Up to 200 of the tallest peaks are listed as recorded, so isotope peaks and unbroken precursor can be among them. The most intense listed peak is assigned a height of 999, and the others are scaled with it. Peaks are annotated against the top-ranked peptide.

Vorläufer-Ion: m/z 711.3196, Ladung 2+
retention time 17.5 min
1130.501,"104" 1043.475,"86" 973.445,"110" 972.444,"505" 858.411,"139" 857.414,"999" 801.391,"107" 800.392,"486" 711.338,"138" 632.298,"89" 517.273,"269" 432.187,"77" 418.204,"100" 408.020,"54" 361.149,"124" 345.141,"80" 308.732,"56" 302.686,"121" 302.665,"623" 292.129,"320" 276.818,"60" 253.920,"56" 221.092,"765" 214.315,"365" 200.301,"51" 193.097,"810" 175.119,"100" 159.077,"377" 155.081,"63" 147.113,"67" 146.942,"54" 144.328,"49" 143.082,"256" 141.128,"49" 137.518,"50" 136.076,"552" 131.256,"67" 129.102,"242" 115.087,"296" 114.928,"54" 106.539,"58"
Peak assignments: 175.119 (y1); 418.204 (y3); 517.273 (y4); 632.298 (y5); 800.392 (y7); 857.414 (y8); 972.444 (y9); 1043.475 (y10); 1130.501 (y11); 221.092 (b2); 292.129 (b3); 361.149 (b4-18); 432.187 (b5-18); 193.097 (a2); 155.081 (internal GP); 159.077 (internal AS); 345.141 (internal ASAD); 136.076 (Y immonium); 801.391 (y7 13C); 858.411 (y8 13C); 973.445 (y9 13C)
Likeliest peptide: GYASADGPADVNER
Chance of being right: 0.99
Modified residues: none; Theoretical neutral mass: 1420.6219 Da; Precursor mass error: +1.9 ppm; Share of listed intensity explained: 69%; Bonds covered: 10 of 13; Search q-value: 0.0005; Order taken from the database: G1-Y2, P8-A9, N12-E13

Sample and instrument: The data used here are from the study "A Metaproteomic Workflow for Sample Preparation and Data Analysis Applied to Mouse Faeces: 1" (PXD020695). The sample: organism: mouse gut metagenome; material: faeces. Proteolysis: trypsin. Peptides were fragmented with HCD and the spectra were recorded on Q Exactive HF.